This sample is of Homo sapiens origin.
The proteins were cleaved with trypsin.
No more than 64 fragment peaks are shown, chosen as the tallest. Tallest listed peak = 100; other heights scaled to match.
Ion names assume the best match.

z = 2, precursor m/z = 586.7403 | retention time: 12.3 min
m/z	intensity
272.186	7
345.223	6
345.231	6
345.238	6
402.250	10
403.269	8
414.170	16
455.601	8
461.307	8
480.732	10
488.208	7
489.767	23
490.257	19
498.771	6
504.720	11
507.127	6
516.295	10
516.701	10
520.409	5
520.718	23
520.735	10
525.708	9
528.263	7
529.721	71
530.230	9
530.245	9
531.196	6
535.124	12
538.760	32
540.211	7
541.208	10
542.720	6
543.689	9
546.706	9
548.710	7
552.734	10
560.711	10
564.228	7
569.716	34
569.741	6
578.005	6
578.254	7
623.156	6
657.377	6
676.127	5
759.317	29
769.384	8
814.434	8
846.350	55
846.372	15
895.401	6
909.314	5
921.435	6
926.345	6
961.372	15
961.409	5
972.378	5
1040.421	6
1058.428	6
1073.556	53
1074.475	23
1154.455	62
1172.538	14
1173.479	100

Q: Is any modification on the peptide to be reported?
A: Yes, specifically phosphorylation on Y5.

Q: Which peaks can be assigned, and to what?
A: y3 +AVR = 345.22, y4 +G = 402.25, y5 +N = 516.30, y6 +Y[+79.9663] = 759.32, y7 +S = 846.35, y8 +D = 961.37, y9 +P = 1058.43, y9++ = 529.72, b4 = 414.17, y9-H2O = 1040.42, y9-H2O++ = 520.72

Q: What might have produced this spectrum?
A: NPDSY[+79.9663]NGAVR, 99%

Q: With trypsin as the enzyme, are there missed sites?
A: Zero.

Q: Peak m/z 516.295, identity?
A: m/z 516.295 is due to y5, that is, the last 5 residues (NGAVR), charge 1+.

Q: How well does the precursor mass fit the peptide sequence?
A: Error +0.1 ppm vs. calculated m/z 586.7402.

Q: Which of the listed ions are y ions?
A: y3, y4, y5, y6, y7, y8 and y9.